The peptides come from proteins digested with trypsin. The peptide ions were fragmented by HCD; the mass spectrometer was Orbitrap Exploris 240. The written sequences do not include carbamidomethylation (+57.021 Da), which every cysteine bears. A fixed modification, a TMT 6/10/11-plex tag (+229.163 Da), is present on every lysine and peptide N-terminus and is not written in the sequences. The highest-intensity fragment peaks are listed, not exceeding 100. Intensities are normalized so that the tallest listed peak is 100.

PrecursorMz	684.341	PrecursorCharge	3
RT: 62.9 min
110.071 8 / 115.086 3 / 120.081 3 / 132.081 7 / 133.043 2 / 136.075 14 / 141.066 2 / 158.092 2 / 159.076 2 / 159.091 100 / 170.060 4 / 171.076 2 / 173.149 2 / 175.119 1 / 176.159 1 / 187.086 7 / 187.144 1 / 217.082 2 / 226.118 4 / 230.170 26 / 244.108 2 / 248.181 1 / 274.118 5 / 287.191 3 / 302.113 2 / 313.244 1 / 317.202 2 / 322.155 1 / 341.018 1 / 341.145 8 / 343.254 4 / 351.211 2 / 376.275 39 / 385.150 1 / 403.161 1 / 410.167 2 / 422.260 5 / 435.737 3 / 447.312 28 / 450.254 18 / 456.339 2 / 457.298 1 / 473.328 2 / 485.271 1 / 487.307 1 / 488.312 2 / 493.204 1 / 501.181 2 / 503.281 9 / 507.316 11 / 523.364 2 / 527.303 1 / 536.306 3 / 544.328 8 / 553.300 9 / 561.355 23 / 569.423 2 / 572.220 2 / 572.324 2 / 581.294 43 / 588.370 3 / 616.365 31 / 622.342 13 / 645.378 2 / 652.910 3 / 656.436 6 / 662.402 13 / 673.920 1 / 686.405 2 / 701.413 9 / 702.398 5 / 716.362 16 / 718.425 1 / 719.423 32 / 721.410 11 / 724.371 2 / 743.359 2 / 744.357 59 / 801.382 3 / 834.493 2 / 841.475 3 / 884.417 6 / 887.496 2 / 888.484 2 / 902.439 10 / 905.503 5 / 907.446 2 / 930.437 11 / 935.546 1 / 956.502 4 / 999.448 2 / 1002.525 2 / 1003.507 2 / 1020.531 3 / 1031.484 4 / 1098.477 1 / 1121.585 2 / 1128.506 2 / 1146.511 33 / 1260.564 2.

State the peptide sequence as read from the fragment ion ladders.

The 3+ precursor at m/z 684.341 corresponds to a neutral mass of 2050.001 Da.

y-ion series, C-terminus onward, starting at 19.018 (water plus a proton):
y1 376.275: +357.257 = K(+229.16)
y2 447.312: +71.037 = A
y3 561.355: +114.043 = N
y4 662.402: +101.047 = T
y5 719.423: +57.021 = G
y6 905.503: +186.080 = W
y7 1020.531: +115.028 = D
y8 1121.585: +101.054 = T
Last y -> MH+ (whole peptide): 929.42 = a stretch that the mass alone does not identify

In the b series, reading runs from the N-terminus and begins at a proton (1.007):
b1 287.191: +286.184 = G with the terminal +229.16
b2 450.254: +163.063 = Y
b3 581.294: +131.040 = M
b4 744.357: +163.063 = Y
b5 930.437: +186.080 = W
b6 1031.484: +101.047 = T
b7 1146.511: +115.027 = D

The peptide that matches is GYMYWTDWGTNAK, with a calculated mass of 2050.002 Da.

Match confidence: 0.99
Assigned peaks:
ion	m/z
imm. Y	136.075
int GT-H2O	141.066
int GT	159.076
imm. W	159.091
int TD	217.082
tag ion	230.170
int WG	244.108
int DW-CO	274.118
b1+	287.191
int DW	302.113
y5-H2O++	351.211
y1+	376.275
int WTD-H2O	385.150
int WTD	403.161
a2+	422.260
y2+	447.312
b2+	450.254
y3-NH3+	544.328
a3+	553.300
y3+	561.355
b3+	581.294
y4-NH3+	645.378
y4+	662.402
y5-H2O+	701.413
y5-NH3+	702.398
a4+	716.362
y5+	719.423
b4+	744.357
y11++	801.382
y6-H2O+	887.496
y6-NH3+	888.484
a5+	902.439
y6+	905.503
b5+	930.437
y7-H2O+	1002.525
y7-NH3+	1003.507
y7+	1020.531
b6+	1031.484
y8+	1121.585
b7-H2O+	1128.506
b7+	1146.511